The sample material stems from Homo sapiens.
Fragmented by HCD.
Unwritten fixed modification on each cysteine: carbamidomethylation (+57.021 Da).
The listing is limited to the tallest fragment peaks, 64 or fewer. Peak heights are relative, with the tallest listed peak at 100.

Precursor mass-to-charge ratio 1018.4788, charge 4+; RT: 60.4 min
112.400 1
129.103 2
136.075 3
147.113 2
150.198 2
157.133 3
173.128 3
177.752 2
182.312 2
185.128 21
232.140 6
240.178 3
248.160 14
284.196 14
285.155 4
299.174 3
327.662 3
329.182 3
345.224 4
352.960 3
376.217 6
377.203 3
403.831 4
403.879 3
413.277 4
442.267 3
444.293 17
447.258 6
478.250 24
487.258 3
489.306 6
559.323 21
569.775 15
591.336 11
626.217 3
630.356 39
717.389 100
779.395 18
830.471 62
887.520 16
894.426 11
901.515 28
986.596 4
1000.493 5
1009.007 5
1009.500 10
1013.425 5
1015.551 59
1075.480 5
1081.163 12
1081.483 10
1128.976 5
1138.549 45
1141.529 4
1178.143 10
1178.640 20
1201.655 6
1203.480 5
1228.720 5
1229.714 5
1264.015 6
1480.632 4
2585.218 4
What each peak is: 717.39: y7, 830.47: y8, 1015.55: y10, 630.36: y6, 901.52: y9, 559.32: y5, 185.13: AL internal, 444.29: y4, 1081.16: b29+++, 1201.66: y12, 232.14: y2, 1075.48: b18-NH3++, 1203.48: b10-NH3, 345.22: y3, 285.16: VNA internal, 299.17: NAL internal, 329.18: SIQ internal, 157.13: AL-CO internal
ID: [Carbamyl]-MFCAGRVPEEDLKRTMMACGGSIQTSVNALSADVLGR
How sure: probable, 90%
Lower-ranked matches: -
PTMs: carbamylation on the N-terminus
Protein: T-complex protein 1 subunit eta (CCT7, Q99832)
Location: 308-344